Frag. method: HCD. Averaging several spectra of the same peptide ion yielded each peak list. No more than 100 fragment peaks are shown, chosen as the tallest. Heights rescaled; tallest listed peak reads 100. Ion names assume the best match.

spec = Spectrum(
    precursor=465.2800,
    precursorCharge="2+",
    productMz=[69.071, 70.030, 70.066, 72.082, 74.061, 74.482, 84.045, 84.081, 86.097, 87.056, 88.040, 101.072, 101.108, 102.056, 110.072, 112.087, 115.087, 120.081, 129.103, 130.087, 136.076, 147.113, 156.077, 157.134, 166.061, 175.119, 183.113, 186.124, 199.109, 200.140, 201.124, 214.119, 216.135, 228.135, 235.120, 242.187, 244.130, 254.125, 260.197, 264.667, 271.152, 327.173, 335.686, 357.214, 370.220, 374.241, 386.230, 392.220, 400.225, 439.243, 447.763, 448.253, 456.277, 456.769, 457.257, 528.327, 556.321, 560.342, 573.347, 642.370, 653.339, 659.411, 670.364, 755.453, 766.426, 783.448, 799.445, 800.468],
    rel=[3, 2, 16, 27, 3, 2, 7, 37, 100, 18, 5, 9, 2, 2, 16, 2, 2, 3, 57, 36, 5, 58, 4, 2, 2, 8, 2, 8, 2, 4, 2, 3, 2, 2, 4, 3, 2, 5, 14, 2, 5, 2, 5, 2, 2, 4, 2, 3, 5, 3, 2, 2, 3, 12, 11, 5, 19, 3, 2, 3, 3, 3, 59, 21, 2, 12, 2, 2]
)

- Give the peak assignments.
  y1 +K at 147.113, y2 +I at 260.197, y3 +N at 374.241, y5 +SV at 560.342, y6 +V at 659.411, b2 +NR at 271.152, b3 +V at 370.220, b4 +S at 457.257, b5 +V at 556.321, b6 +N at 670.364, b6^2 at 335.686, b7 +I at 783.448, y1-H2O at 129.103, y1-NH3 at 130.087, y2-H2O at 242.187, y3-NH3 at 357.214, b2-NH3 at 254.125, b4-H2O at 439.243, b6-NH3 at 653.339, b6-NH3^2 at 327.173, b7-NH3 at 766.426, a1 at 87.056, a5 at 528.327, a6 at 642.370, a7 at 755.453, precursor-H2O^2 at 456.277, precursor-NH3^2 at 456.769, internal VN-CO at 186.124, internal NI-CO at 200.140, internal VN at 214.119, internal NI at 228.135, internal VSVN at 400.225, imm(V) at 72.082, imm(K-NH3) at 84.081, imm(L/I) at 86.097, imm(K) at 101.108, imm(R-NH3) at 112.087

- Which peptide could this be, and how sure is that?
  NRVSVNIK [very high, 99%]